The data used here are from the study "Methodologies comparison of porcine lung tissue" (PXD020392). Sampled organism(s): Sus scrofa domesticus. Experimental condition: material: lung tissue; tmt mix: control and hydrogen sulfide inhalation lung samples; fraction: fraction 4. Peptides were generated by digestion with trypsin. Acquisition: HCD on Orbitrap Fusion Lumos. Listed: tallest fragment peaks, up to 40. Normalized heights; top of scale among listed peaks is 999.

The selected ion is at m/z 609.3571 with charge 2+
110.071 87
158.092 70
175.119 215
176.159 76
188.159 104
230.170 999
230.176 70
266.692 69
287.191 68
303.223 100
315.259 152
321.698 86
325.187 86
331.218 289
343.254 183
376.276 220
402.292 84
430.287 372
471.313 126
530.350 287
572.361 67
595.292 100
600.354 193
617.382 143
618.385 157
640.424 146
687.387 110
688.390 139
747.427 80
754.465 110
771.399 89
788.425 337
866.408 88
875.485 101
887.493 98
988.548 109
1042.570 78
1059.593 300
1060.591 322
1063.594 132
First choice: [TMT6plex]-TVPLNTTSR (99%)
PTMs: a TMT 6/10/11-plex tag on the N-terminus
Molecular formula: C49[13C]4H93N14[15N]O17
Monoisotopic mass: 1216.6978 Da
Precursor error: +1.5 ppm
Matched intensity: 48%
Observed mass: 1216.700 Da
Assignments: 230.170 intact tag, 430.287 b2, 788.425 y7, 331.218 b1, 175.119 y1, 600.354 precursor-H2O(2+), 640.424 b4, 754.465 b5, 303.223 a1, 887.493 y8, 771.399 y7-NH3, 325.187 internal-PLN, 402.292 a2, 158.092 y1-NH3